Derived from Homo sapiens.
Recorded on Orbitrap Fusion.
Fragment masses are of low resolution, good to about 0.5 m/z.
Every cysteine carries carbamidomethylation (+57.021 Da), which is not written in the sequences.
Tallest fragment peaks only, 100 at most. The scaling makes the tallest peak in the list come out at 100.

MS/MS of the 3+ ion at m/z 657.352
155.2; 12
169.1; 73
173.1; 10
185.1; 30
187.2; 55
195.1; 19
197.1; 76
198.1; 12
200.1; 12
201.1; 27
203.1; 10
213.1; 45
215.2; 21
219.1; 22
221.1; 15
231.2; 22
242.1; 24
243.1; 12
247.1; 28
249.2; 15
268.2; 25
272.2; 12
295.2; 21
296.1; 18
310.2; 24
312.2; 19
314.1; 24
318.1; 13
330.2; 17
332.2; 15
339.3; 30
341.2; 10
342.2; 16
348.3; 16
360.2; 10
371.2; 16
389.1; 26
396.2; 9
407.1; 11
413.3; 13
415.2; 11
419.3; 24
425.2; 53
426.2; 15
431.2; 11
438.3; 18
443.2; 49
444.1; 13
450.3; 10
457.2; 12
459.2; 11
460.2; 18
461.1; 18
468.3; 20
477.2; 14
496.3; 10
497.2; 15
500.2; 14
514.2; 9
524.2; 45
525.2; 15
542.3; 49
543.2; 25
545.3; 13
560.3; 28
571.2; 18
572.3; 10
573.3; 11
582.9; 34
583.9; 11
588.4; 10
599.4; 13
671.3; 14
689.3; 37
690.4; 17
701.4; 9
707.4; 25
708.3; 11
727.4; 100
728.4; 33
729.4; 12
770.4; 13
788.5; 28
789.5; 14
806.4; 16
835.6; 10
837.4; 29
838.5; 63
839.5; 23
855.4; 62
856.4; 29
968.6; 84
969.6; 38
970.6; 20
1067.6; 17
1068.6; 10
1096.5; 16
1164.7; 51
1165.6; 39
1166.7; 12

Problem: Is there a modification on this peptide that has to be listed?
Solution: Yes. Modification(s): a heavy SILAC label on K18.

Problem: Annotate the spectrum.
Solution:
155.2: y1
268.2: y2
339.3: y3
468.3: y4
599.4: y5
727.4: y7
855.4: y8
968.6: y9
1067.6: y10
1164.7: y11
582.9: y11++
231.2: b2
360.2: b3
461.1: b4
560.3: b5
707.4: b6
450.3: y4-H2O
837.4: y8-H2O
838.5: y8-NH3
213.1: b2-H2O
342.2: b3-H2O
443.2: b4-H2O
542.3: b5-H2O
689.3: b6-H2O
203.1: a2
332.2: a3
806.4: b7 or y15++
444.1: b4-H2O iso1
690.4: b6-H2O iso1
708.3: b6 iso1
728.4: y7 iso1
839.5: y8-NH3 iso1
856.4: y8 iso1
969.6: y9 iso1
1068.6: y10 iso1
1165.6: y11 iso1

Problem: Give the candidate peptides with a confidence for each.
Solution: ETETVFVPVIQAGMEALK[+8.0142]
Confidence: confident, 99%